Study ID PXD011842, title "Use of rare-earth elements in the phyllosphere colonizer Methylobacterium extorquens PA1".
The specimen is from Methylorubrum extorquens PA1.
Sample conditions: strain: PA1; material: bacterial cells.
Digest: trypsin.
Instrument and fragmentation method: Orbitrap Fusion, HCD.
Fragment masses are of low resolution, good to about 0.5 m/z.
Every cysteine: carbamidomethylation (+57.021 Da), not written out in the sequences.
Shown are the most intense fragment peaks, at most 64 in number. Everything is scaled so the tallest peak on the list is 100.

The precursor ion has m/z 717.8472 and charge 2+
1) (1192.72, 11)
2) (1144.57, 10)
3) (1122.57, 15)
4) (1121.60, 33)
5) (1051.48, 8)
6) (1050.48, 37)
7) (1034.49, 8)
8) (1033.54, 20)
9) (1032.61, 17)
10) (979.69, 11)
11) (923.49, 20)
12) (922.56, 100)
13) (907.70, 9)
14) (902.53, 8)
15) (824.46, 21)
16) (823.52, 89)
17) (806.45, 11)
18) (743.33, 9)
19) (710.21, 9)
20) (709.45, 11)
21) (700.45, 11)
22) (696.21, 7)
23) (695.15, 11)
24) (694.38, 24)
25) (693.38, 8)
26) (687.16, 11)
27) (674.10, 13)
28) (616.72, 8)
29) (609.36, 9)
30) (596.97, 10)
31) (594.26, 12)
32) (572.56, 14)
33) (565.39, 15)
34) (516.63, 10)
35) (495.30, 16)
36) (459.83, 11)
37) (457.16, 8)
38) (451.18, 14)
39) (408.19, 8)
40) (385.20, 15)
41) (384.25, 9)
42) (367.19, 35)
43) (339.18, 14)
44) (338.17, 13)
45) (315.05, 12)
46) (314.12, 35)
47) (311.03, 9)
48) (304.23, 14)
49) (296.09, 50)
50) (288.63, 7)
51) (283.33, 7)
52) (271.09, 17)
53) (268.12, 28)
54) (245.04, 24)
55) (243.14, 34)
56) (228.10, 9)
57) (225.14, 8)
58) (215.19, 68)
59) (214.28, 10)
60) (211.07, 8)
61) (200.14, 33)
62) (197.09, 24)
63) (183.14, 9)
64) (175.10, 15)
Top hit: ELAAQVEENFER
Certainty: 99%
PTMs: none
Chemical formula: C61H95N17O23
Backbone bonds with an ion: 10 of 11
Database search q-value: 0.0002
Measured neutral mass: 1433.680 Da
Order not fixed by the main ion series: E1-L2
Labelled peaks: {"y1": 175.10, "a2": 215.19, "b2-H2O": 225.14, "b2": 243.14, "b3-H2O": 296.09, "y2": 304.23, "b3": 314.12, "b4-H2O": 367.19, "b4": 385.20, "y3": 451.18, "b5-H2O": 495.30, "y4": 565.39, "b6-H2O": 594.26, "y10^2+": 596.97, "y5": 694.38, "y6": 823.52, "y6 13C": 824.46, "y7": 922.56, "y7 13C": 923.49, "y8-NH3": 1033.54, "y8-NH3 13C": 1034.49, "y8": 1050.48, "y8 13C": 1051.48, "y9": 1121.60, "y9 13C": 1122.57, "y10": 1192.72}